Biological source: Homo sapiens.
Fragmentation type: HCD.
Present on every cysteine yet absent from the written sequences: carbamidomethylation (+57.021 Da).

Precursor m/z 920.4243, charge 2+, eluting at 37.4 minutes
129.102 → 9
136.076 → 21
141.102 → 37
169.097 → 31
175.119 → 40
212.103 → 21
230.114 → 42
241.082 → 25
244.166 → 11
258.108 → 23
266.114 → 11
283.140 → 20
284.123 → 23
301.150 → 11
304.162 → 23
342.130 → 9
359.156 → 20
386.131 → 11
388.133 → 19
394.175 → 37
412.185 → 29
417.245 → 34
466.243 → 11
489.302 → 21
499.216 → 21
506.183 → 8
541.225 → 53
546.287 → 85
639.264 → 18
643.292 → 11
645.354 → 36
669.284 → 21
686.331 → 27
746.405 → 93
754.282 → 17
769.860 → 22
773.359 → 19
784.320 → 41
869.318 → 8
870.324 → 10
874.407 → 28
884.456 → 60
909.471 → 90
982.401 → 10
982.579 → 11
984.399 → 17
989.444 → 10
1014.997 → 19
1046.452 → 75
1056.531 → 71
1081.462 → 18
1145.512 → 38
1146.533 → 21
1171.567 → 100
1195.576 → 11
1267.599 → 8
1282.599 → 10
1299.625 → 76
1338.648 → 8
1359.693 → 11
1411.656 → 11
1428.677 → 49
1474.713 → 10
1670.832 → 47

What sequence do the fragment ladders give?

The uncharged mass of the precursor at m/z 920.4243 (2+) is 1838.834 Da.

y ladder, read from the C-terminal end, beginning with water plus a proton (19.018):
y1 175.119: +156.101 = R
y2 304.162: +129.043 = E
y3 417.245: +113.083 = L/I
y4 546.287: +129.042 = E
y5 645.354: +99.067 = V
y6 746.405: +101.051 = T
y7 909.471: +163.066 = Y
y8 1056.531: +147.060 = F
y9 1171.567: +115.036 = D
y10 1299.625: +128.058 = Q
y11 1428.677: +129.052 = E
From the last y ion to the intact peptide (MH+): 411.16 = unidentified residues

Stepping through the b ions from the N-terminus, beginning from a proton (1.007):
b 284.123: +283.116 = a gap that could be P + W
b 412.185: +128.062 = Q
b 541.225: +129.040 = E
b 669.284: +128.059 = Q
b 784.320: +115.036 = D

What the steps support is [283.116]QEQDFYTVELER; they leave the rest open. Any L could be I.

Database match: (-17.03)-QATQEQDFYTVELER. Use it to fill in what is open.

- (-17.03)-QAT: calculated 283.117, observed 283.116
The whole peptide comes to 1838.832 Da, against 1838.834 measured.

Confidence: firm
Peak annotations: 1171.567 (y9), 746.405 (y6), 909.471 (y7), 546.287 (y4), 1299.625 (y10), 1056.531 (y8), 541.225 (b5), 1428.677 (y11), 230.114 (TQ internal), 784.320 (b7), 175.119 (y1), 394.175 (b4-H2O), 645.354 (y5), 417.245 (y3), 412.185 (b4), 258.108 (QE internal), 304.162 (y2), 284.123 (b3), 769.860 (y12-H2O^2+), 669.284 (b6), 212.103 (TQ-H2O internal), 136.076 (immonium Y), 359.156 (TQE internal), 283.140 (ATQ-H2O internal), 266.114 (b3-H2O), 1411.656 (y11-NH3), 301.150 (ATQ internal), 1282.599 (y10-NH3)